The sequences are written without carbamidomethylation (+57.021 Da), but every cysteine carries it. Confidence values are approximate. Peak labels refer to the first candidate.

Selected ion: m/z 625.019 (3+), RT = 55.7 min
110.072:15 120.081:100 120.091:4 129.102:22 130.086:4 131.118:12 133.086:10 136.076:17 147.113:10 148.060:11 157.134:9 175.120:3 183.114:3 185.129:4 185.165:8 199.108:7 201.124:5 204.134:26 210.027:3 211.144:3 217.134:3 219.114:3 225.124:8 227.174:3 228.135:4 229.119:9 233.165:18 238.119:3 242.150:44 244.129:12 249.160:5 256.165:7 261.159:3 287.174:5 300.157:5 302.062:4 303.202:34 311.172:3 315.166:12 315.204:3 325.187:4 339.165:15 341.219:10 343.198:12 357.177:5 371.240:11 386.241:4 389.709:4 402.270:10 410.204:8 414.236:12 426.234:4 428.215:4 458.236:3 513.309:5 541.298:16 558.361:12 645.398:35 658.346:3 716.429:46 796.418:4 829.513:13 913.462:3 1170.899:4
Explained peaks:
147.113	y1 +K
204.134	y2 +G
303.202	y3 +V
402.270	y4 +V
558.361	y6 +GV
645.398	y7 +S
716.429	y8 +A
829.513	y9 +I
242.150	b2 +IQ
341.219	b3 +V
541.298	b5 +EA
796.418	b8 +PTG
129.102	y1-H2O
130.086	y1-NH3
225.124	b2-NH3
157.134	internal IA-CO
185.129	internal IA
199.108	internal PT
201.124	internal VE-CO
228.135	internal QV
229.119	internal VE
233.165	internal FI-CO
244.129	internal SGV
256.165	internal GVV
261.159	internal FI
300.157	internal VEA
315.166	internal ASGV
339.165	internal QVE-H2O
343.198	internal SGVV
357.177	internal QVE
428.215	internal QVEA
120.081	Imm-F
Candidate: IQVEAPTGTFIASGVVVGK (prob. 0.99)
Formula: C85H141N21O26 | Explained intensity: 74% | Bond coverage: 12 of 18 | Protein: Glutamyl endopeptidase (sspA, P0C1U8) | Observed mass: 1872.035 Da | Specificity: one end was not made by the enzyme | Residues whose order the peaks leave open: I1-Q2, E4-A5, P6-G8, T9-F10, G14-V15

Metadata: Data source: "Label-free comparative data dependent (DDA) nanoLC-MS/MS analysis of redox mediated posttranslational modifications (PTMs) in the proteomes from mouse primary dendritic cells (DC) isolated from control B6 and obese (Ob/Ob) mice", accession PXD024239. Organism(s): Mus musculus. The peptides result from digestion with trypsin. The measurements were made on Q Exactive HF.